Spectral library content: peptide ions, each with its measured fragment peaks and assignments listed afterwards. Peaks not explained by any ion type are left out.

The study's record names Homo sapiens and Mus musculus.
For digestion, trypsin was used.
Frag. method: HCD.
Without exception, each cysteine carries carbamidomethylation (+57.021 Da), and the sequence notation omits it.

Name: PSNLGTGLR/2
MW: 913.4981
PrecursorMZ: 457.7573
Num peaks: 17
157.097 244 a2
167.082 53 b2-H2O
175.119 192 y1
185.092 214 b2
202.082 44 int SN
281.124 122 b3-H2O
299.134 216 b3
345.226 59 y3
446.270 56 y4
449.245 76 prec-NH3++
503.293 488 y5
616.377 228 y6
713.398 56 y7-NH3
730.419 473 y7
799.447 82 y8-H2O
800.429 120 y8-NH3
817.452 999 y8
Confidence: secure, 99%